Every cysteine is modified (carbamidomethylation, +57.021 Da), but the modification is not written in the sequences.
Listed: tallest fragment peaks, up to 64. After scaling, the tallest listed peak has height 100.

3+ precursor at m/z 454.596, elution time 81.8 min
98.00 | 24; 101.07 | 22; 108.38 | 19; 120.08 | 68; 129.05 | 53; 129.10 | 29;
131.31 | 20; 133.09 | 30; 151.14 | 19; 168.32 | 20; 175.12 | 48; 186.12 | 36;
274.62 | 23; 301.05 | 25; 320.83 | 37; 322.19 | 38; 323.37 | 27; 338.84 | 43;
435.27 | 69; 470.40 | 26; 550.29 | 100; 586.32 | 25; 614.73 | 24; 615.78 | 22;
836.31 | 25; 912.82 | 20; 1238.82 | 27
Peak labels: y1 (175.12), y2 (322.19), y3 (435.27), y4 (550.29), b2 (186.12), F immonium (120.08)
Top hit: GKLIESALDLFR, high
Modifications: none | Intensity explained: 39% | From protein: ATP phosphoribosyltransferase (hisG, A0A0K2G8S0) | Location: 13-24 | Neutral mass: 1360.766 Da | Stretches of unproven order: G1-K2, L3-L8

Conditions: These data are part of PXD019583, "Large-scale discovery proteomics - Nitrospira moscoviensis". The biological source of the sample is Nitrospira moscoviensis. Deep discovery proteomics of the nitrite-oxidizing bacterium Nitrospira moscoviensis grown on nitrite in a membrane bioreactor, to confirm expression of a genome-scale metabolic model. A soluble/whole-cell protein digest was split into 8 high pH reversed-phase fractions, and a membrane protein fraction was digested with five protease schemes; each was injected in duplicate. Experimental condition: run type: fraction series; strain: M-1; genome: NZ_CP011801.1; material: cells; medium: NOB mineral salts medium with nitrite; setting: membrane bioreactor, steady state; extract: soluble protein fraction, high pH reversed-phase fractionated; fraction: high pH fraction 7. The enzyme used for digestion was trypsin. Instrument for these spectra: Q Exactive.